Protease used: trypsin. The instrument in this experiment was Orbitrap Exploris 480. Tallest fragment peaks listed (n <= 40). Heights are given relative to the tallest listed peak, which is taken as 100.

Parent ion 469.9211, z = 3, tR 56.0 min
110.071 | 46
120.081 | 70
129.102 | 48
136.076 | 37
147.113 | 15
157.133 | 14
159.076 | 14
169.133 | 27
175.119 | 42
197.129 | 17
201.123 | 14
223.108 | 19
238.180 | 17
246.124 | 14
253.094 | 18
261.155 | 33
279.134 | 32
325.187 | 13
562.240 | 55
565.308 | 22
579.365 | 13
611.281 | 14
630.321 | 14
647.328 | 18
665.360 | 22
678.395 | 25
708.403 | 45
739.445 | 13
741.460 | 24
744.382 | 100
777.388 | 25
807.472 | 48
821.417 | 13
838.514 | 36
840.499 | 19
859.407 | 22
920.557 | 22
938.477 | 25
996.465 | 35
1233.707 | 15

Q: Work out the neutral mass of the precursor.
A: 1406.741 Da, i.e. (m/z − 1.00728) × 3.

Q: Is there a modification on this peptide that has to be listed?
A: Negative.

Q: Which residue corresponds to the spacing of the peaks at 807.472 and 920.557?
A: gap=113.085; residue=leucine or isoleucine (L/I); residue mass=113.084

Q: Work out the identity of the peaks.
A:
m/z 175.119: y1
m/z 579.365: y4
m/z 708.403: y5
m/z 807.472: y6
m/z 920.557: y7
m/z 159.076: b2
m/z 136.076: imm. Y

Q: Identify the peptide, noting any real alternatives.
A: SAEEALVEIYKR - very high, 99%

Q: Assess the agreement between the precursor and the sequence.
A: Taking 469.9208 as the calculated m/z, the error equals +0.7 ppm.

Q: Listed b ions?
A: b2.

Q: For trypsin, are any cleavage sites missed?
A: Yes; the enzyme missed 1, after K11.